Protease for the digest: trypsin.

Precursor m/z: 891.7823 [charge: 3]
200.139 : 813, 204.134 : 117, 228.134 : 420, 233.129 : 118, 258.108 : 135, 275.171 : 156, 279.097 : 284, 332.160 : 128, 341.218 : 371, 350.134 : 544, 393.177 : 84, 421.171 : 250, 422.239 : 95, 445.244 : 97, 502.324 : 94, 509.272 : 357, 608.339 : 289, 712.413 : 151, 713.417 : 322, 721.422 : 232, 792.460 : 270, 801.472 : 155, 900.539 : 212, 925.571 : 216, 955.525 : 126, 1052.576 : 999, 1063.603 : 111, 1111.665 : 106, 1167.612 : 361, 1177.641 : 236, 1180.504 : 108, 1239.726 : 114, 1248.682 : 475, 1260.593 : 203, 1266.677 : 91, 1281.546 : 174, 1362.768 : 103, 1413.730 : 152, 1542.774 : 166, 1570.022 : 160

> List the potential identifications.
- NLLTTSDEEKEFVDPYALVSFAGK: high, 99%

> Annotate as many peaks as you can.
200.139 -> a2; 204.134 -> y2; 228.134 -> b2; 275.171 -> y3; 332.160 -> int PYA; 341.218 -> b3; 422.239 -> y4; 445.244 -> int PYAL; 509.272 -> y5; 608.339 -> y6; 721.422 -> y7; 792.460 -> y8; 955.525 -> y9; 1052.576 -> y10; 1167.612 -> y11; 1260.593 -> b11; 1266.677 -> y12; 1413.730 -> y13; 1542.774 -> y14

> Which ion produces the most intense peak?
That's y10 at m/z 1052.576, in other words the last 10 residues (PYALVSFAGK), charge 1+.